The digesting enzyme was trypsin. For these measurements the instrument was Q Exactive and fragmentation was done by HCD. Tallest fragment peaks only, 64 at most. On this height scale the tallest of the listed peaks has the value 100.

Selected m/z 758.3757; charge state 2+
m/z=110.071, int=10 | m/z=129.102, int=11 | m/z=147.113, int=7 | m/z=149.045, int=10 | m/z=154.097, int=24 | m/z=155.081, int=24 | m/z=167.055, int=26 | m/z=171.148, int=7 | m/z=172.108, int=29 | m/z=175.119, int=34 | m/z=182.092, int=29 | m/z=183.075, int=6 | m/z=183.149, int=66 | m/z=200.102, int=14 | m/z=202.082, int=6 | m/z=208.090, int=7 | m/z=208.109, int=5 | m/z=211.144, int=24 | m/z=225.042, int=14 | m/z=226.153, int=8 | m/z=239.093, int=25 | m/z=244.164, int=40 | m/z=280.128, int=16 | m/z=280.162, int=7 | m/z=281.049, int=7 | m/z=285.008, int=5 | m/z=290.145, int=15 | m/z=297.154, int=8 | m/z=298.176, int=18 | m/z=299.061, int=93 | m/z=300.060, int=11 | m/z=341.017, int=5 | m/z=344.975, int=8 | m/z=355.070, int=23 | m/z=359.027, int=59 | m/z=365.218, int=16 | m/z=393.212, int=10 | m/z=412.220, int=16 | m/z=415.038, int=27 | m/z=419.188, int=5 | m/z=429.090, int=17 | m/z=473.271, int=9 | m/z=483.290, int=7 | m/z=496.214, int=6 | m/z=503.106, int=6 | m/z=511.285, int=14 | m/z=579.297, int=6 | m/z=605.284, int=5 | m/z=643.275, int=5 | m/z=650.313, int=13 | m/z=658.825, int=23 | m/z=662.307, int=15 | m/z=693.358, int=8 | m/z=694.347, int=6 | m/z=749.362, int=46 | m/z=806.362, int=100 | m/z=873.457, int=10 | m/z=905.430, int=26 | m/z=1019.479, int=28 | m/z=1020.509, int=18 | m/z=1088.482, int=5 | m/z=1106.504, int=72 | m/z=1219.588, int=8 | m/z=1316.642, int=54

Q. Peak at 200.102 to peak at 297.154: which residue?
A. The difference is 97.052, which corresponds to proline (P), residue mass 97.053.

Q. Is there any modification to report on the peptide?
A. Negative.

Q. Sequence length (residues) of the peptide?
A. 15 residues long.

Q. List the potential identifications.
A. QAPISNVGSGSVEDR (99%)

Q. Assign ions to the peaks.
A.
mz,ion
172.108,a2
175.119,y1
182.092,b2-H2O
183.075,b2-NH3
183.149,internal PI-CO
200.102,b2
202.082,internal SN
211.144,internal PI
280.128,b3-NH3
290.145,y2
297.154,b3
298.176,internal PIS
393.212,b4-NH3
412.220,internal PISN
419.188,y3
511.285,internal PISNV
605.284,y5
650.313,y13-NH3 2+
658.825,y13 2+
662.307,y6
693.358,b7-NH3
694.347,y14 2+
749.362,precursor-H2O 2+
806.362,y8
905.430,y9
1019.479,y10
1106.504,y11
1219.588,y12
1316.642,y13

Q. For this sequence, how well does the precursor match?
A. Calculated m/z: 758.3735; error: +2.9 ppm.

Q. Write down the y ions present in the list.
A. y1, y2, y3, y5, y6, y8, y9, y10, y11, y12, y13 and y14.